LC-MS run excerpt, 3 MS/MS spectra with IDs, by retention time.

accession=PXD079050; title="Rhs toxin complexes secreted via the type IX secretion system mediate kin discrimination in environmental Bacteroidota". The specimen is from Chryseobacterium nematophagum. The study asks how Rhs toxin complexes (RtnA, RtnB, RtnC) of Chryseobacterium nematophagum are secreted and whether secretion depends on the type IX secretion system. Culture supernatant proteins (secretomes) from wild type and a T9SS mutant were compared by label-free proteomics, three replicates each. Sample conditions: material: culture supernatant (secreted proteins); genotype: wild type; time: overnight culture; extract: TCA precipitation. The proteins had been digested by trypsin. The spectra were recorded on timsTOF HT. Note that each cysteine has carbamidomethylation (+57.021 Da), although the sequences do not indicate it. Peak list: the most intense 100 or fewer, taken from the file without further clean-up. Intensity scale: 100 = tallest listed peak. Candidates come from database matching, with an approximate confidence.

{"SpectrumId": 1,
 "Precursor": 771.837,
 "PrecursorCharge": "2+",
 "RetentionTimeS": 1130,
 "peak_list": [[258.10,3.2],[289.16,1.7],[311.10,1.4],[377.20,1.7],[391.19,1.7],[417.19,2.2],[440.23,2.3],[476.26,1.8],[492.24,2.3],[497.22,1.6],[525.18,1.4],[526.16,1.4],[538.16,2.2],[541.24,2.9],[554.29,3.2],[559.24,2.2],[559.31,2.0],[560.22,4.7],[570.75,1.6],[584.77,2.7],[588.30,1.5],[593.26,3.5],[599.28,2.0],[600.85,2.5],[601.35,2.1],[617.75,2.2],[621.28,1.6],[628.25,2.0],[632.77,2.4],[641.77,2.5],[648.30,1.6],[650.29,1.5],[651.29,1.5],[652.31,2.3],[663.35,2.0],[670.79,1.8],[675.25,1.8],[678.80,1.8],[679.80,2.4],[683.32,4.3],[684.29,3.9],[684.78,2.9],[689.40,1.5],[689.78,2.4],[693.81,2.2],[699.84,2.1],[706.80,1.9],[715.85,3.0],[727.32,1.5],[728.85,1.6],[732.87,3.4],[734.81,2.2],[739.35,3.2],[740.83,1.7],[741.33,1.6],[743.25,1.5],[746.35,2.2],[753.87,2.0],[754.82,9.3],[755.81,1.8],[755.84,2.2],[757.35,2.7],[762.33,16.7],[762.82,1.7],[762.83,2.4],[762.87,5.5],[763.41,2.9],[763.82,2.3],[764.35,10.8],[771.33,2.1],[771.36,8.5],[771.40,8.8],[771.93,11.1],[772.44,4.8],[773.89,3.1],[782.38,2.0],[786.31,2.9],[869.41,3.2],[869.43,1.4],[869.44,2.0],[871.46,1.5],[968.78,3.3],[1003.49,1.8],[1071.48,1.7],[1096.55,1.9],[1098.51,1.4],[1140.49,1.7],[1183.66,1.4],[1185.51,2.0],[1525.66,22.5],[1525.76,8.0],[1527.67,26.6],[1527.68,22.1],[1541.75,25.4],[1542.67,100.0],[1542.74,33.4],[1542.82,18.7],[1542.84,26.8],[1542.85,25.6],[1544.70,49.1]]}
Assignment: WGNSN[Deamidated]NSVENHQR (90%)
Elemental formula: C62H91N23O24; Cleavages seen: 10 of 12
Peak annotations:
- 440.23: y3
- 554.29: y4
- 683.32: y5
- 782.38: y6
- 869.43: y7
- 492.24: y8^2+
- 1098.51: y9
- 1185.51: y10
- 593.26: y10^2+
- 650.29: y11^2+
- 678.80: y12^2+
- 560.22: b5
- 541.24: y9-17^2+
- 641.77: y11-17^2+
- 762.82: precursor-18^2+
- 1542.67: precursor

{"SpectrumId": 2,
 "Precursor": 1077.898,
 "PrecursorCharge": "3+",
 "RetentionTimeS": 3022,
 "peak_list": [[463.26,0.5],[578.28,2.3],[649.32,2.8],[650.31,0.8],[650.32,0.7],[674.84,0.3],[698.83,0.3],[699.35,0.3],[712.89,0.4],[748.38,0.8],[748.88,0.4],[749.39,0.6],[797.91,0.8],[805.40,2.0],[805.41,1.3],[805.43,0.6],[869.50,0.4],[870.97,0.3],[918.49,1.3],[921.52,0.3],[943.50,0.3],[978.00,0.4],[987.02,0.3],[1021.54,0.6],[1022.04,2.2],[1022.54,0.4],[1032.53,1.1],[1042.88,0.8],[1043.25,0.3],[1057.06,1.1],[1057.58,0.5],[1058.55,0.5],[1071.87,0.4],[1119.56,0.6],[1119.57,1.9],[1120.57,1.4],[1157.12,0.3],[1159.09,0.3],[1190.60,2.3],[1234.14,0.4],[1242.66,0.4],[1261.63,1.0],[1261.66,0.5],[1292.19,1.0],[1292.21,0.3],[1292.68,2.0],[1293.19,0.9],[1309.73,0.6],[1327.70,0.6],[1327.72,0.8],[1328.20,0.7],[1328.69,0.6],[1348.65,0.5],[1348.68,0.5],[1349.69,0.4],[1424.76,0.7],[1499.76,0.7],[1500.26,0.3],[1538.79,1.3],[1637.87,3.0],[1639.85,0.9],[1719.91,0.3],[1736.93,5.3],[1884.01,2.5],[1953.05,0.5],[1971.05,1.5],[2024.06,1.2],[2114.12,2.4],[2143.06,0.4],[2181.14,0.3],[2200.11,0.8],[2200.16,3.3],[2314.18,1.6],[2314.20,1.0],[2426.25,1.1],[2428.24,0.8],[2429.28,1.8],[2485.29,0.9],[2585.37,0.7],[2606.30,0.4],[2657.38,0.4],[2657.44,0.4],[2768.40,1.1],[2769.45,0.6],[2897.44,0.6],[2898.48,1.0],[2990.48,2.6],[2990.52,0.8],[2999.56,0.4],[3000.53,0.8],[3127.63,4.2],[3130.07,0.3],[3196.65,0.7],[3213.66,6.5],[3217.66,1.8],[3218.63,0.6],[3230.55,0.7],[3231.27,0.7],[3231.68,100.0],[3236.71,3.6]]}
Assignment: IKPSTVHSAFQIDNVVFSAASNLGVADQTKS (90%)
Elemental formula: C142H227N39O47; Cleavages seen: 21 of 30; From protein: T9SS C-terminal target domain-containing protein (D1632_13150, A0A3M7L997); Cleavage: one end was not made by the enzyme
Peak annotations:
- 463.26: y4
- 578.28: y5
- 649.32: y6
- 748.38: y7
- 805.40: y8
- 918.49: y9
- 1032.53: y10
- 1119.57: y11
- 1190.60: y12
- 1261.63: y13
- 1348.68: y14
- 674.84: y14^2+
- 797.91: y16^2+
- 2606.30: y25
- 2990.48: y29
- 921.52: b9
- 1309.73: b12
- 1424.76: b13
- 712.89: b13^2+
- 1538.79: b14
- 1637.87: b15
- 1736.93: b16
- 1884.01: b17
- 1971.05: b18
- 1021.54: b19^2+
- 1057.06: b20^2+
- 2200.16: b21
- 2314.18: b22
- 1242.66: b24^2+
- 1292.19: b25^2+
- 1327.70: b26^2+
- 2769.45: b27
- 2897.44: b28
- 1499.76: b29^2+
- 1292.68: b12-17
- 1719.91: b16-17
- 1953.05: b18-18
- 2024.06: b19-18
- 1234.14: b24-17^2+
- 1071.87: precursor-18^3+
- 3231.68: precursor
- 650.32: y6 isotope
- 749.39: y7 isotope
- 1120.57: y11 isotope
- 1328.20: b26^2+ isotope
- 1349.69: y14 isotope
- 1500.26: b29^2+ isotope

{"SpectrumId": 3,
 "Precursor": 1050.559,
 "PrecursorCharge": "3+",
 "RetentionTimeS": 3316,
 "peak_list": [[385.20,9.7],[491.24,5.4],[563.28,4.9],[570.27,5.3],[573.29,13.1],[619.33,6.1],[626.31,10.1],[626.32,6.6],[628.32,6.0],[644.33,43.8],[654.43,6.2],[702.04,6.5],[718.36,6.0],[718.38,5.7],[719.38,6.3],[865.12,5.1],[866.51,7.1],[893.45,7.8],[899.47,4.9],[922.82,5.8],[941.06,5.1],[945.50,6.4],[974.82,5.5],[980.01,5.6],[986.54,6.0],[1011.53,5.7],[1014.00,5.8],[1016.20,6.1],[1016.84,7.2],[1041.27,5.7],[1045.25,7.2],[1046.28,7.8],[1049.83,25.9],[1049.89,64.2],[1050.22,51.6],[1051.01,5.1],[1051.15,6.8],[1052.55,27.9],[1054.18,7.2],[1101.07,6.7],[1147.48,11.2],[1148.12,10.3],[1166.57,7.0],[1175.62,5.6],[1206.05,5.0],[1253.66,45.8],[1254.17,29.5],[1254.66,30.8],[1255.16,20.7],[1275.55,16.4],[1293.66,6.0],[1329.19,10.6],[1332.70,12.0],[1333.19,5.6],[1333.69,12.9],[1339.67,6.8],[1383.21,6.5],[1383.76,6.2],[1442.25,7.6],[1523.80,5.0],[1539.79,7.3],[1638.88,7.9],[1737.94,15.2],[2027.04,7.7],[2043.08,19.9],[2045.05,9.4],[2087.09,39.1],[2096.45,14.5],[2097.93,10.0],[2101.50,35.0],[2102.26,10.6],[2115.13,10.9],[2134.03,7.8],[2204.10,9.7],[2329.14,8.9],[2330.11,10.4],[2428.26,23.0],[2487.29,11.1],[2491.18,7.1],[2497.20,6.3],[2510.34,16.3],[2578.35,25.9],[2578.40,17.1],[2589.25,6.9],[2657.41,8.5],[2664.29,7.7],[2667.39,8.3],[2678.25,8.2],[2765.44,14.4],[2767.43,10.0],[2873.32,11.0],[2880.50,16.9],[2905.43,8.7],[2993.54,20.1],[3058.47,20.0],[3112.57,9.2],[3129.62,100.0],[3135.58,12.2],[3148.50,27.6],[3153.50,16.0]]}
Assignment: VGIN[Deamidated]TSAPDATLDIVANTADNTKPDGLLVPR (85%); else something else (15%)
Elemental formula: C135H225N37O49; Cleavages seen: 9 of 30
Peak annotations:
- 654.43: y6
- 866.51: y8
- 1253.66: y24^2+
- 1332.70: y26^2+
- 2765.44: y27
- 1383.21: y27^2+
- 2880.50: y28
- 2993.54: y29
- 385.20: b4
- 573.29: b6
- 644.33: b7
- 1539.79: b16
- 626.32: b7-18
- 1333.19: y26^2+ isotope
- 1333.69: y26^2+ 2nd isotope